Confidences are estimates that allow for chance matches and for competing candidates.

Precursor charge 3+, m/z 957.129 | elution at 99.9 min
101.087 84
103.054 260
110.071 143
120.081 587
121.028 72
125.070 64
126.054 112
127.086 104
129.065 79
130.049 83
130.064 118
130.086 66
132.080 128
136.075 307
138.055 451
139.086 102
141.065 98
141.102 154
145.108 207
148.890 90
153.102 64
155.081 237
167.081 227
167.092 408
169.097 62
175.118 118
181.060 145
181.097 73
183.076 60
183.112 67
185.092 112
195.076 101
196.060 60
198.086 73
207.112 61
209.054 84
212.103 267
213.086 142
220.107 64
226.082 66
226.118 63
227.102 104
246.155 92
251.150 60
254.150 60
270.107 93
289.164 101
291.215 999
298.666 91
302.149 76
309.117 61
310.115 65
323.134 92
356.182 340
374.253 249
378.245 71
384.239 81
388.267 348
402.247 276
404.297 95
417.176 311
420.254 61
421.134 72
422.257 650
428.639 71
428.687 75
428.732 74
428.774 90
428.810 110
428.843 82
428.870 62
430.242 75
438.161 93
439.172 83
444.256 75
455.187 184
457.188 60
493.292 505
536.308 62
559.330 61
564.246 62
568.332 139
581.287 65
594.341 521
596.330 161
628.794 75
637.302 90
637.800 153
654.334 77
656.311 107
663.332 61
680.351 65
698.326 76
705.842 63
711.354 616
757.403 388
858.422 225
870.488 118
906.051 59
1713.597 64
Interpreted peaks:
| m/z | ion |
|---|---|
| 291.215 | y1 +K[iTRAQ4plex] |
| 422.257 | y2 +M |
| 493.292 | y3 +A |
| 594.341 | y4 +T |
| 757.403 | y5 +Y |
| 870.488 | y6 +L |
| 289.164 | b2 +[iTRAQ4plex]-GS |
| 402.247 | b3 +I |
| 596.330 | b4 +H[Carbamidomethyl] |
| 298.666 | b4++ |
| 711.354 | b5 +D |
| 356.182 | b5++ |
| 858.422 | b6 +F |
| 637.800 | b10++ |
| 384.239 | b3-H2O |
| 628.794 | b10-H2O++ |
| 374.253 | a3 |
| 568.332 | a4 |
| 127.086 | int. PG-CO |
| 155.081 | int. PG |
| 185.092 | int. DP-CO |
| 212.103 | int. PN |
| 213.086 | int. DP |
| 302.149 | int. FPG |
| 310.115 | int. H[Carbamidomethyl]D |
| 417.176 | int. DFPG |
| 455.187 | int. DPNQ |
| 110.071 | H immonium |
| 120.081 | F immonium |
| 136.075 | Y immonium |
| 145.108 | intact tag |
Candidate sequences:
* [iTRAQ4plex]-GSIH[Carbamidomethyl]DFPGFDPNQDAEALYTAMK[iTRAQ4plex]	fairly high, 90%
Modified residues: an iTRAQ 4-plex tag on the N-terminus, carbamidomethylation on H4 and an iTRAQ 4-plex tag on K23 | Elemental formula: C122[13C]6H189N31[15N]2O40S | Calculated monoisotopic mass: 2868.3632 Da | Share of listed intensity explained: 55% | Backbone bonds with an ion: 12 of 22 | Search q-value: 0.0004 | Protein: Annexin A6 (ANXA6, P08133) | Organism: Homo sapiens | Precursor neutral mass: 2868.365 Da | Stretches of unproven order: G1-S2, P7-D10, P11-A17

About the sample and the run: The biological material was derived from Homo sapiens. Sample conditions: material: brain vessel tissue; groups in itraq mix: control and three intracranial aneurysm subgroups (pooled). Digestion: trypsin. Spectra from LTQ Orbitrap, fragmentation method HCD.